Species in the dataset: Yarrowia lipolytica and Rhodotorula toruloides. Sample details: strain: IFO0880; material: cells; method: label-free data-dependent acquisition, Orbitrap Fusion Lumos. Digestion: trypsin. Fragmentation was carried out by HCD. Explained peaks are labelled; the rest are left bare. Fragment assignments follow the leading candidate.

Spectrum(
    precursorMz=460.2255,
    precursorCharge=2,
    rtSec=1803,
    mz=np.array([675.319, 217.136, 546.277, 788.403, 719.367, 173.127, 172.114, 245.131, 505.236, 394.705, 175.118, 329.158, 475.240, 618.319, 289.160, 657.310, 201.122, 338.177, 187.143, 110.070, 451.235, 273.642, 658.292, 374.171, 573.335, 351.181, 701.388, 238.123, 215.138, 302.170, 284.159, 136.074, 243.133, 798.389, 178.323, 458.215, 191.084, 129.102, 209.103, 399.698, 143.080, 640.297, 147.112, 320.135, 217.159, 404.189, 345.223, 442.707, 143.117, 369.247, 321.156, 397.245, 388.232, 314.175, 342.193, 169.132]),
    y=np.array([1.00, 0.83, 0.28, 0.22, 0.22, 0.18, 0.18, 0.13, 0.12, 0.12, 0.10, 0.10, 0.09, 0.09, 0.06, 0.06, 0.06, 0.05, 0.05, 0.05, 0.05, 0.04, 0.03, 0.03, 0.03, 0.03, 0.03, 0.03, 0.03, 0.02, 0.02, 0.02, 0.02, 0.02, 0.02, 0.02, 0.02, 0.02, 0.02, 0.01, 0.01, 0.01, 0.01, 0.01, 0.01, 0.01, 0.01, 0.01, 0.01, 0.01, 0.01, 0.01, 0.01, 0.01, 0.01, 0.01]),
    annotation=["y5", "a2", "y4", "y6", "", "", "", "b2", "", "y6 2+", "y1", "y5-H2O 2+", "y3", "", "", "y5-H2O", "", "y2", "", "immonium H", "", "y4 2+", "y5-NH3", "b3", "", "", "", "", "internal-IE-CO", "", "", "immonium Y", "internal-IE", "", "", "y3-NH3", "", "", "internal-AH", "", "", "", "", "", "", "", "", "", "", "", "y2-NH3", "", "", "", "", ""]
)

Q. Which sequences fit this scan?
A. {"MIEAHYR": 0.99}